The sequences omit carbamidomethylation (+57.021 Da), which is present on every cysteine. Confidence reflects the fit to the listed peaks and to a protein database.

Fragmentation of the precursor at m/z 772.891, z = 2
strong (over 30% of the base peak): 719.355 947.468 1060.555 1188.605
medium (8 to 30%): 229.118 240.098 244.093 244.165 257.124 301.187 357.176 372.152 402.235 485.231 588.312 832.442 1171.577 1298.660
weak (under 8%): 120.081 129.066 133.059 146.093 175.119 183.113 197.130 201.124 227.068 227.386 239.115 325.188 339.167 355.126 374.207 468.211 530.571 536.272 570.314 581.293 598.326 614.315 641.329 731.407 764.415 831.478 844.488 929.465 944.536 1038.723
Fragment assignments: 244.165 (y2 +PK), 301.187 (y3 +G), 402.235 (y4 +T), 588.312 (y5 +W), 719.355 (y6 +M), 832.442 (y7 +I), 947.468 (y8 +D), 1060.555 (y9 +I), 1188.605 (y10 +Q), 229.118 (b2 +LD), 357.176 (b3 +Q), 485.231 (b4 +Q), 598.326 (b5 +I), 929.465 (y8-H2O), 1171.577 (y10-NH3), 1298.660 (y11-H2O), 339.167 (b3-H2O), 468.211 (b4-NH3), 581.293 (b5-NH3), 201.124 (a2), 244.093 (DQ internal), 257.124 (QQ internal), 372.152 (DQQ internal)
ID: LDQQIDIMWTGPK (confidence 99%)
PTMs: none
Monoisotopic mass: 1543.7705 Da
Explained intensity: 87%
Backbone bonds with an ion: 10 of 12
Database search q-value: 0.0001
From protein: protein O-GlcNAcase (LOC113507217, A0A7E5WZK6)
Neutral mass: 1543.767 Da

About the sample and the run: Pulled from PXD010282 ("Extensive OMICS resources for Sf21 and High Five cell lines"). Organisms in this study: Spodoptera frugiperda and Trichoplusia ni. Sample conditions: strain: High Five; material: cells; extract: tryptic peptides, high pH reversed-phase prefractionated; method: MaxQuant Andromeda peak list, HCD FTMS. Proteins were proteolysed with trypsin. Fragments with a clear isotope pattern were recalculated as singly charged ions.